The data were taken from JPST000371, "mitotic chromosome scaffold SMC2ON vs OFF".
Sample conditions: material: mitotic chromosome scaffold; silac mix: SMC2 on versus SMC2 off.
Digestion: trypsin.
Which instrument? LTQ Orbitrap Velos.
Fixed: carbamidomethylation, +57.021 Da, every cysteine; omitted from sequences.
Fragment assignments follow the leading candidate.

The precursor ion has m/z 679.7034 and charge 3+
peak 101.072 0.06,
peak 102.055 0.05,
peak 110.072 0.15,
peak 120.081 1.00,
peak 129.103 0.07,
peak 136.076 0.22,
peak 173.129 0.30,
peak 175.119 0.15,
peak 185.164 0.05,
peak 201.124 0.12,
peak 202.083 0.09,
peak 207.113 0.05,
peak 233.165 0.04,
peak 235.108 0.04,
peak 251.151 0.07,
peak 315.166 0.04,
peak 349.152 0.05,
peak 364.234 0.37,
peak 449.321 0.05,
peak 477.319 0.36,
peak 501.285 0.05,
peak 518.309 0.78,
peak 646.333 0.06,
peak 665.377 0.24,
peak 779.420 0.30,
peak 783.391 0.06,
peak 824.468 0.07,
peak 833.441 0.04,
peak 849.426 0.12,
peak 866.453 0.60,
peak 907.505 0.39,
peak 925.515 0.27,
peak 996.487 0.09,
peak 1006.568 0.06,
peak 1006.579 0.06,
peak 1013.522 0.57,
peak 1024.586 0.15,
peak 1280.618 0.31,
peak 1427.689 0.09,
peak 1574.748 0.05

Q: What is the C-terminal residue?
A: The residue is arginine (R).

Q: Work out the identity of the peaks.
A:
* 175.119 = y1
* 518.309 = y4
* 665.377 = y5
* 779.420 = y6
* 866.453 = y7
* 1013.522 = y8
* 364.234 = b3
* 477.319 = b4
* 824.468 = b7
* 925.515 = b8
* 1024.586 = b9
* 501.285 = y4-NH3
* 849.426 = y7-NH3
* 996.487 = y8-NH3
* 907.505 = b8-H2O
* 1006.568 = b9-H2O
* 449.321 = a4
* 173.129 = internal-TV-CO
* 201.124 = internal-TV
* 202.083 = internal-SN
* 207.113 = internal-FS-CO
* 235.108 = internal-FS
* 251.151 = internal-IH
* 349.152 = internal-FSN
* 110.072 = imm(H)
* 120.081 = imm(F)
* 136.076 = imm(Y)

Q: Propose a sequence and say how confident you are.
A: LIHIPSYTVFSNFPVFR
Confidence: 99%
Competing matches: none